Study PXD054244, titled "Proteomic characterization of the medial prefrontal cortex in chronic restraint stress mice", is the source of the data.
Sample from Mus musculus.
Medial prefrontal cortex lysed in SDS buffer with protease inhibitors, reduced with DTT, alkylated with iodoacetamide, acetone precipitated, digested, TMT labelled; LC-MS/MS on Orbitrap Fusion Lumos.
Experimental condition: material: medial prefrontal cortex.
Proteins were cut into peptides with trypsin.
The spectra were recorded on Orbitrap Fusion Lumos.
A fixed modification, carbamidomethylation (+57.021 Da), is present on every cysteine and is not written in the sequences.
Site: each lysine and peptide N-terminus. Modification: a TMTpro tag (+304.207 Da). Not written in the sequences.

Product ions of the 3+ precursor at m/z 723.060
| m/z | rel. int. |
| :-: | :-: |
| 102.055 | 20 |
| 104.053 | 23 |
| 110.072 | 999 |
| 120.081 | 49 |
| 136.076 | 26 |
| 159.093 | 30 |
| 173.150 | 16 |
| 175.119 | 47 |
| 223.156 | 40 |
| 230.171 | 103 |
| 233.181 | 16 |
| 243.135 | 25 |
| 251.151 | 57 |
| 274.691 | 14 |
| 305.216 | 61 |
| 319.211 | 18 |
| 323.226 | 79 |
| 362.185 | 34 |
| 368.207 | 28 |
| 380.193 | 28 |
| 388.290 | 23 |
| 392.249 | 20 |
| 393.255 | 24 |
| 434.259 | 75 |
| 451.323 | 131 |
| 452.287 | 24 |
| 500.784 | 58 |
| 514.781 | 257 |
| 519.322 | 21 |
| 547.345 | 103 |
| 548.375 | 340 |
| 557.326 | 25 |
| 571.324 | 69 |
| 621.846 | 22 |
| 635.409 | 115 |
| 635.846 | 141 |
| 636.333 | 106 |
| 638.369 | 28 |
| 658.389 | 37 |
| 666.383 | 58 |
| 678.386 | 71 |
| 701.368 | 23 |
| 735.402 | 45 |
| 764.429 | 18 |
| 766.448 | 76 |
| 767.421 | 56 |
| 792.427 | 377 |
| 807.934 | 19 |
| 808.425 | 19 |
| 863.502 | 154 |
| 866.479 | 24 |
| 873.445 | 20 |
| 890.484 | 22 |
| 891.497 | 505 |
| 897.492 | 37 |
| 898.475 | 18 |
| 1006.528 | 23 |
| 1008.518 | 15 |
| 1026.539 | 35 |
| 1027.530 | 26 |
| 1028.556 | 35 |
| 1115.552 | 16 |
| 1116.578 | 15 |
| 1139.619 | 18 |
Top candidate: ELMGGVHLEMMSPK
How sure: 0.99
Molecular formula: C82[13C]14H161N19[15N]4O26S3
Theoretical neutral mass: 2166.1496 Da
Share of listed intensity explained: 78%
Backbone bonds with an ion: 13 of 13
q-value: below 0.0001
Taxon: Mus musculus
Observed mass: 2166.158 Da
Order not fixed by the main ion series: none
Peak identities: 451.323 = y1 +K | 548.375 = y2 +P | 274.691 = y2²⁺ | 635.409 = y3 +S | 766.448 = y4 +M | 897.492 = y5 +M | 1026.539 = y6 +E | 1139.619 = y7 +L | 434.259 = b1 +E | 547.345 = b2 +L | 678.386 = b3 +M | 735.402 = b4 +G | 792.427 = b5 +G | 891.497 = b6 +V | 1028.556 = b7 +H | 514.781 = b7²⁺ | 571.324 = b8²⁺ +L | 635.846 = b9²⁺ +E | 701.368 = b10²⁺ +M | 1008.518 = y6-H2O | 764.429 = a5 | 863.502 = a6 | 223.156 = internal HL-CO | 243.135 = internal LE | 251.151 = internal HL | 362.185 = internal HLE-H2O | 380.193 = internal HLE | 102.055 = immonium E | 104.053 = immonium M | 110.072 = immonium H | 305.216 = cleaved tag